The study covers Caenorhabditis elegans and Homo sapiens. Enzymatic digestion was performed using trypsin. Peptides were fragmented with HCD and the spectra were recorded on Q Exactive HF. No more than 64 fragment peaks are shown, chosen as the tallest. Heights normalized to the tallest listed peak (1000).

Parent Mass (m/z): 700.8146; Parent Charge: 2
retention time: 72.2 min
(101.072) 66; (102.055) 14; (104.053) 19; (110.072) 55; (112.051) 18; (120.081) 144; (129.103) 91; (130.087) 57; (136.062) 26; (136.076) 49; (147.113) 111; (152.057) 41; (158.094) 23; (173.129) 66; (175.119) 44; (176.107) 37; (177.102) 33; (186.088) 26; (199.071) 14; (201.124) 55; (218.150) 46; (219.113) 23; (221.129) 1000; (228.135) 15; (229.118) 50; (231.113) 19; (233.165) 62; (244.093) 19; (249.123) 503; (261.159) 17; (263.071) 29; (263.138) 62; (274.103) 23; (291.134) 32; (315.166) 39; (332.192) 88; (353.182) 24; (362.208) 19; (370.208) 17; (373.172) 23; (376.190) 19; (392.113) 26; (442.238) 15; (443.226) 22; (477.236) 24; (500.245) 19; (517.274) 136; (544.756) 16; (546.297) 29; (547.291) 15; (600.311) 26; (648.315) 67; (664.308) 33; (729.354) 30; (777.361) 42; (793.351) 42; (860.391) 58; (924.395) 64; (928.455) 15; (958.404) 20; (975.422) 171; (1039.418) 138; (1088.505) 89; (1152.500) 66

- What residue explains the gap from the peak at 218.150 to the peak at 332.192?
  The residue matching the gap of 114.042 is asparagine (N), residue mass 114.043.

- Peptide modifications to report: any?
  Yes, it is modified: oxidation on M5.

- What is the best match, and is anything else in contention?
  1. TFIDM(+15.99)EMGQNAK, probability 85%
2. TFIDMEM(+15.99)GQNAK, probability 15%
Positional isomers that this scan does not fully resolve.

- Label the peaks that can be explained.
  * 221.129 = a(2)
* 249.123 = b(2)
* 975.422 = y(9)-CH4SO
* 120.081 = F immonium
* 1039.418 = y(9)
* 517.274 = y(5)
* 147.113 = y(1)
* 129.103 = y(1)-H2O
* 1088.505 = y(10)-CH4SO
* 332.192 = y(3)
* 648.315 = y(6)
* 101.072 = Q immonium
* 1152.500 = y(10)
* 924.395 = y(8)
* 233.165 = int(FI-CO)
* 860.391 = y(8)-CH4SO
* 130.087 = y(1)-NH3
* 201.124 = y(2)-NH3
* 229.118 = int(ID)
* 218.150 = y(2)
* 777.361 = y(7)
* 315.166 = y(3)-NH3
* 263.071 = int(DM(+15.99))
* 186.088 = int(GQ)
* 392.113 = int(DM(+15.99)E)
* 477.236 = b(4)
* 158.094 = int(GQ-CO)
* 443.226 = y(4)-NH3
* 376.190 = int(FID)
* 500.245 = y(5)-NH3
* 104.053 = M immonium
* 362.208 = b(3)
* 231.113 = b(2)-H2O
* 261.159 = int(FI)
* 442.238 = y(4)-H2O
* 102.055 = E immonium

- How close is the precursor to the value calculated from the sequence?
  Error in ppm: +2.5 (calculated m/z 700.8129).

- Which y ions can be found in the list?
  y1, y2, y3, y5, y6, y7, y8, y9 and y10.

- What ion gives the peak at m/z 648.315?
  m/z 648.315 = y(6); the last 6 residues (MGQNAK), charge 1+.

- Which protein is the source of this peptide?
  Probable glycerol-3-phosphate dehydrogenase, mitochondrial (gpdh-3, P90795, Caenorhabditis elegans), residues 599 to 610.